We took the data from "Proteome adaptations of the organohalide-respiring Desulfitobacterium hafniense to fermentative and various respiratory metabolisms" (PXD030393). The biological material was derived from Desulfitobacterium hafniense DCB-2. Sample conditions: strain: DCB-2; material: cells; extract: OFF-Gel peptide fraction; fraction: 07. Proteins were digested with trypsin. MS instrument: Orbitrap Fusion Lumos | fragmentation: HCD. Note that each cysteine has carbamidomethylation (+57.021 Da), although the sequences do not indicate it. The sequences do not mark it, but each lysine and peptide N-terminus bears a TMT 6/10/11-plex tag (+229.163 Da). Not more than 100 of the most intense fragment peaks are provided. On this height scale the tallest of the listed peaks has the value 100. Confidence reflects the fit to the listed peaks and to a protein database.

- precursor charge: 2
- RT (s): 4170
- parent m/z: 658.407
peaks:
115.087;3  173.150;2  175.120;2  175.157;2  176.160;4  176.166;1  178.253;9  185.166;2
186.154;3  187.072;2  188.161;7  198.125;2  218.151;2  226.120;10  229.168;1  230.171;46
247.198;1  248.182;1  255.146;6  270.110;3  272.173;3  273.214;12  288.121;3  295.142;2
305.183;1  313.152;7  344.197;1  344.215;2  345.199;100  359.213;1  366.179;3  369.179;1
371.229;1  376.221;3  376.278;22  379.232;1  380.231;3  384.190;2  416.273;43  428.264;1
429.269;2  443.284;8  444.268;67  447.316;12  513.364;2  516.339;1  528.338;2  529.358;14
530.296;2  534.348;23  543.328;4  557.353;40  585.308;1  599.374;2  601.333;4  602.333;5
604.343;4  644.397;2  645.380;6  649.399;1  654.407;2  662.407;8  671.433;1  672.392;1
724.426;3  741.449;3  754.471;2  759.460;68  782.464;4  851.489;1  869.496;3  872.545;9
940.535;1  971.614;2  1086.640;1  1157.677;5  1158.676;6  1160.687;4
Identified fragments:
y1 +K: 376.278
y2 +A: 447.316
y3 +S: 534.348
y4 +Q: 662.407
y5 +P: 759.460
y5++: 380.231
y6 +L: 872.545
y7 +V: 971.614
b1 +D: 345.199
b2 +V: 444.268
b3 +L: 557.353
b4 +P: 654.407
b5 +Q: 782.464
b6 +S: 869.496
b7 +A: 940.535
y3-H2O: 516.339
y4-H2O: 644.397
y4-NH3: 645.380
y5-H2O: 741.449
y5-H2O++: 371.229
y6-NH3++: 428.264
b6-H2O: 851.489
a2: 416.273
a3: 529.358
a5: 754.471
prec-H2O++: 649.399
internal-PQ-CO: 198.125
internal-PQ: 226.120
internal-PQS-H2O: 295.142
internal-PQS: 313.152
internal-PQSA: 384.190
cleaved tag: 230.171
Best candidate: DVLPQSAK, probability 0.99
PTMs: only the fixed ones
Formula: C53[13C]8H104N12[15N]2O17
Intensity explained: 78%
Protein: 2,3-bisphosphoglycerate-independent phosphoglycerate mutase (gpmI, B8FXW0)
Organism: Desulfitobacterium hafniense
Observed mass: 1314.799 Da
Stretches of unproven order: none